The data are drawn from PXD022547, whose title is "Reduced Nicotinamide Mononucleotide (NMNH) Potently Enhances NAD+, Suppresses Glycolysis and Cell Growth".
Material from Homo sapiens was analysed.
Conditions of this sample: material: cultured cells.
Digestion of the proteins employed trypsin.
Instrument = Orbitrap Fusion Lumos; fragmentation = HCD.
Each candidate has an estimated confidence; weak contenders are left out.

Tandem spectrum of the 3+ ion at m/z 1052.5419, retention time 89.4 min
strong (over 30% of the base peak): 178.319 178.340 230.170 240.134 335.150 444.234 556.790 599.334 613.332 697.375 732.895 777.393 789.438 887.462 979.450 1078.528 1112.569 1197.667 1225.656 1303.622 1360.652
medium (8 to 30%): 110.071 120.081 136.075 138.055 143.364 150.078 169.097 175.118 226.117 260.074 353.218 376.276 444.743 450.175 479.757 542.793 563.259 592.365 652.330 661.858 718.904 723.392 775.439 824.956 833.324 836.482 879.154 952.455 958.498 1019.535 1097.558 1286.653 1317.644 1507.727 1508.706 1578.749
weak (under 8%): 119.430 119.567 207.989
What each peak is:
175.12 → y1
335.15 → y2
450.18 → y3
563.26 → y4
777.39 → y6
979.45 → y8
1078.53 → y9
1303.62 → y11
1360.65 → y12
1507.73 → y13
1578.75 → y14
887.46 → b6
444.23 → b6^2
958.50 → b7
479.76 → b7^2
1112.57 → b9
556.79 → b9^2
1225.66 → b10
613.33 → b10^2
661.86 → b11^2
697.38 → b12^2
732.90 → b13^2
789.44 → b14^2
824.96 → b15^2
1197.67 → a10
169.10 → int(AP)
226.12 → int(PQ)
240.13 → int(PAA)
353.22 → int(IPAA)
120.08 → immonium F
230.17 → whole tag
Hits:
1. (tmt)-RMPGTDAPGIPAALAFGPQVSDTLLDC(cam)R	almost certain, 99%
Modified residues: a TMT 6/10/11-plex tag on the N-terminus and carbamidomethylation on C27; Error: -2.1 ppm; Intensity explained: 72%; Bonds covered: 18 of 27; Protein match: Dynactin subunit 1 (DCTN1, Q14203); Protein positions: 804-831; Order taken from the database: R1-D6, P8-G9, P18-Q19, S21-D22, T23-L24